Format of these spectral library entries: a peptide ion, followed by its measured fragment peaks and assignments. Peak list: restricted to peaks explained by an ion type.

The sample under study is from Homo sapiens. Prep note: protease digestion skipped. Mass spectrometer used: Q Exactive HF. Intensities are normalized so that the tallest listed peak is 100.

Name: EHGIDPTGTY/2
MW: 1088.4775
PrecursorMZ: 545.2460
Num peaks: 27
136.076 19 imm. Y
159.077 7 int TG
182.082 61 y1
249.099 6 b2-H2O
265.119 4 y2-H2O
267.110 12 b2
283.130 27 y2
322.141 18 y3-H2O
324.132 4 b3
340.152 7 y3
437.216 9 b4
520.242 16 y5-H2O
534.233 29 b5-H2O
538.253 13 y5
552.244 38 b5
635.271 5 y6-H2O
649.297 5 b6
722.350 6 a7
732.335 27 b7-H2O
750.345 43 b7
789.356 41 b8-H2O
805.377 12 y8-H2O
807.367 72 b8
880.421 10 a9
890.404 58 b9-H2O
908.415 100 b9
942.436 5 y9-H2O
Posterior probability: 0.99

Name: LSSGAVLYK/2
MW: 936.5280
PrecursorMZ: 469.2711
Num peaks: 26
129.103 16 y1-H2O
130.087 1 y1-NH3
136.076 5 imm. Y
147.113 4 y1
173.129 22 a2
183.113 4 b2-H2O
198.088 1 int SGA-H2O
201.124 17 b2
216.098 2 int SGA
228.135 2 int GAV
270.146 2 b3-H2O
303.131 2 int SSGA
310.177 16 y2
315.167 6 int SGAV
423.262 17 y3
487.289 1 a6
497.273 2 b6-H2O
515.284 6 b6
522.330 10 y4
593.367 5 y5
650.389 19 y6
719.411 10 y7-H2O
737.422 81 y7
773.418 3 b8-H2O
806.444 8 y8-H2O
824.454 100 y8
Posterior probability: 0.99

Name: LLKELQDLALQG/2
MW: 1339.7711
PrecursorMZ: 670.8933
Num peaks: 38
101.071 5 imm. Q
157.134 3 int LA-CO
185.129 4 int LA
186.088 19 y2-H2O
187.072 17 y2-NH3
199.181 6 a2
204.099 26 y2
227.176 3 b2
242.151 14 int LQ
300.156 10 y3-NH3
313.188 3 int ALQ
317.183 10 y3
355.271 2 b3
357.178 1 int LQD
371.194 2 y4-NH3
371.230 2 int LKE
388.221 1 y4
413.241 3 int DLAL
428.215 1 int QDLA
484.314 5 b4
597.399 6 b5
599.305 2 y6-NH3
725.458 8 b6
822.475 2 b7-H2O
840.486 25 b7
925.574 12 a8
935.560 3 b8-H2O
953.570 27 b8
996.612 9 a9
1006.597 3 b9-H2O
1007.588 5 b9-NH3
1024.607 100 b9
1097.585 2 y10-NH3
1109.696 4 a10
1114.614 6 y10
1119.679 2 b10-H2O
1120.673 3 b10-NH3
1137.691 45 b10
Posterior probability: 0.99